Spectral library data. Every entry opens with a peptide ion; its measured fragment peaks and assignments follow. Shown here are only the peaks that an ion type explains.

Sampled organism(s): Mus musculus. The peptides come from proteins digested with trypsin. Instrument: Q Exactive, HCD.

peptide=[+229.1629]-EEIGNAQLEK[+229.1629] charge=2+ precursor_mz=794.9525
230.170 | 100% intact tag / 243.109 | 2% internal GNA / 331.218 | 21% a1+ /
359.213 | 32% b1+ / 376.276 | 53% y1+ / 460.262 | 18% a2+ /
487.307 | 4% y2-H2O+ / 488.256 | 62% b2+ / 505.319 | 18% y2+ /
573.348 | 7% a3+ / 600.390 | 2% y3-H2O+ / 601.340 | 18% b3+ /
618.403 | 15% y3+ / 658.360 | 10% b4+ / 728.450 | 3% y4-H2O+ /
729.438 | 3% y4-NH3+ / 744.409 | 5% a5+ / 746.462 | 7% y4+ /
772.402 | 19% b5+ / 785.943 | 4% parent-H2O++ / 786.443 | 10% parent-NH3++ /
815.450 | 4% a6+ / 817.499 | 10% y5+ / 843.441 | 12% b6+ /
931.537 | 4% y6+ / 943.501 | 3% a7+ / 954.476 | 2% b7-NH3+ /
971.498 | 16% b7+ / 988.564 | 19% y7+ / 1084.579 | 7% b8+ /
1101.649 | 6% y8+ / 1213.628 | 6% b9+ / 1230.682 | 4% y9+
Certainty: secure